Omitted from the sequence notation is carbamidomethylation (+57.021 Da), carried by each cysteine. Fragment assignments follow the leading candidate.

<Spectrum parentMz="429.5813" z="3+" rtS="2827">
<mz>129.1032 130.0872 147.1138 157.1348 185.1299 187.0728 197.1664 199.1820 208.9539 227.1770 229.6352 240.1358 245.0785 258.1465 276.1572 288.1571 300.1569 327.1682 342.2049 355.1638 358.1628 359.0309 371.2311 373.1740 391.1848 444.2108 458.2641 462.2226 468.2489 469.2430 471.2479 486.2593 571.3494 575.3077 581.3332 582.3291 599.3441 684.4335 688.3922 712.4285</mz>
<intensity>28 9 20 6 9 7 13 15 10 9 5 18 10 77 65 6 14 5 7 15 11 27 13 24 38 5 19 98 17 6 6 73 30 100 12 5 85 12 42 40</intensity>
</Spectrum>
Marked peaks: y1 +K = 147.1138, y2 +E = 276.1572, y3 +D = 391.1848, y4 +A = 462.2226, y5 +L = 575.3077, y5²⁺ = 288.1571, y6 +L = 688.3922, b2 +KE = 258.1465, b3 +D = 373.1740, b4 +I = 486.2593, b5 +L = 599.3441, b6 +L = 712.4285, y1-H2O = 129.1032, y1-NH3 = 130.0872, y4-H2O = 444.2108, b2-H2O = 240.1358, b3-H2O = 355.1638, b4-H2O = 468.2489, b5-H2O = 581.3332, a4 = 458.2641, a5 = 571.3494, a6 = 684.4335, int. LA-CO = 157.1348, int. LA = 185.1299, int. AD = 187.0728, int. IL-CO = 199.1820, int. IL = 227.1770, int. ED = 245.0785, int. LAD = 300.1569, int. DIL = 342.2049, int. EDI = 358.1628, int. EDIL = 471.2479
Peptide: KEDILLLADEK
Estimated confidence: 99%
Modified residues: none
Elemental formula: C57H99N13O20
Matched intensity: 92%
Protein match: G2 and S phase-expressed protein 1 (GTSE1, Q9NYZ3)
Residues: 25-35
Organism: Homo sapiens
Observed mass: 1285.722 Da
Order not fixed by the main ion series: K1-E2

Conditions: The biological material was derived from Homo sapiens. The peptides result from digestion with trypsin. The fragmentation method was HCD.